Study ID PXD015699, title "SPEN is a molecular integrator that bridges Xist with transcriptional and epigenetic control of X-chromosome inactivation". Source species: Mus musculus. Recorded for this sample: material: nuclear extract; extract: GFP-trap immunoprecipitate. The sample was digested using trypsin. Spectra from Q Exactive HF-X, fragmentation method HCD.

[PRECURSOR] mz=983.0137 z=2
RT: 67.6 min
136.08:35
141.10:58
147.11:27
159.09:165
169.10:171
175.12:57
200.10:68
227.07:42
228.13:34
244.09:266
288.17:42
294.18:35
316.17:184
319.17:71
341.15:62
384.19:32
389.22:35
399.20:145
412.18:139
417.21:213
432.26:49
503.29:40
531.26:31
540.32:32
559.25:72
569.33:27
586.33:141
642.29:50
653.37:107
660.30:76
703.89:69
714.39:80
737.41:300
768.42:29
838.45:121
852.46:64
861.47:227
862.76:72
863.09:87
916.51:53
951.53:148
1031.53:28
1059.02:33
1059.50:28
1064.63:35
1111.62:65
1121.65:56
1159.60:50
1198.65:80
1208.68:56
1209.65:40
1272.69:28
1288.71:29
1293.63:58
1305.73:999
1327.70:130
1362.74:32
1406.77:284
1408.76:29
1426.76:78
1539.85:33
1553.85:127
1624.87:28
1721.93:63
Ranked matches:
- DQPAFTPSGILTPHALGSR, 99%
PTMs: none; Bonds covered: 15 of 18; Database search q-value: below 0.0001; Taxon: Mus musculus; Neutral mass: 1964.013 Da; Residues the ladder does not order: D1-Q2, P13-H14, G17-S18
Peak annotations: {"175.12": "y1", "319.17": "y3", "432.26": "y4", "503.29": "y5", "737.41": "y7", "838.45": "y8", "951.53": "y9", "1064.63": "y10", "1121.65": "y11", "1208.68": "y12", "1305.73": "y13", "653.37": "y13^2+", "1406.77": "y14", "703.89": "y14^2+", "1553.85": "y15", "1624.87": "y16", "1721.93": "y17", "861.47": "y17^2+", "244.09": "b2", "341.15": "b3", "412.18": "b4", "559.25": "b5", "660.30": "b6", "1288.71": "y13-17", "768.42": "y15-18^2+", "852.46": "y17-18^2+", "227.07": "b2-17", "642.29": "b6-18", "384.19": "a4", "531.26": "a5", "141.10": "internal-PA-28", "169.10": "internal-PA", "316.17": "internal-PAF", "417.21": "internal-PAFT", "569.33": "internal-PSGILT"}